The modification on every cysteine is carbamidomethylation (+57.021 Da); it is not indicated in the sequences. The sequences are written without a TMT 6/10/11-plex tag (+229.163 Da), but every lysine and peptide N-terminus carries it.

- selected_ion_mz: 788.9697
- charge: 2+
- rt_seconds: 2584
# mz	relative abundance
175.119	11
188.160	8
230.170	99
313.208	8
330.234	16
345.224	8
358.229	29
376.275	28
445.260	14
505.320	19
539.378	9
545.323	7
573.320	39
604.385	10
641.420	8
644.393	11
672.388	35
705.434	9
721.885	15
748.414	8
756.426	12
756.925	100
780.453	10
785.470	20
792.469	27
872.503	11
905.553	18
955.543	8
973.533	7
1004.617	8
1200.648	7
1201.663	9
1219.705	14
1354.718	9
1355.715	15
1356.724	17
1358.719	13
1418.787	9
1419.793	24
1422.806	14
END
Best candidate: QSQVISTVEK [99%]
Modified residues: only the fixed ones
Precursor error: +0.7 ppm
Explained intensity: 59%
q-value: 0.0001
Measured neutral mass: 1575.925 Da
Order not shown by the fragments: none
Fragment assignments: 376.28: y1; 505.32: y2; 604.39: y3; 705.43: y4; 792.47: y5; 905.55: y6; 1004.62: y7; 1219.71: y9; 358.23: b1; 445.26: b2; 573.32: b3; 672.39: b4; 785.47: b5; 872.50: b6; 1201.66: b9; 955.54: b7-H2O; 330.23: a1; 545.32: a3; 644.39: a4; 780.45: precursor-NH3++; 230.17: intact tag

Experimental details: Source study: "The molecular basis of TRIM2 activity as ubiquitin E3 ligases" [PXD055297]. Species in the dataset: Homo sapiens and Mus musculus. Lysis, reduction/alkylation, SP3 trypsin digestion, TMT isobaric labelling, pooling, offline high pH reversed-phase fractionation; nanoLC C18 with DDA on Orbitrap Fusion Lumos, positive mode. Sample conditions: method: TMT isobaric labelling, high pH reversed-phase fractionation, nanoLC-MS/MS DDA; fraction: fraction 11. Peptides were produced with trypsin as the protease. Which fragmentation method? HCD.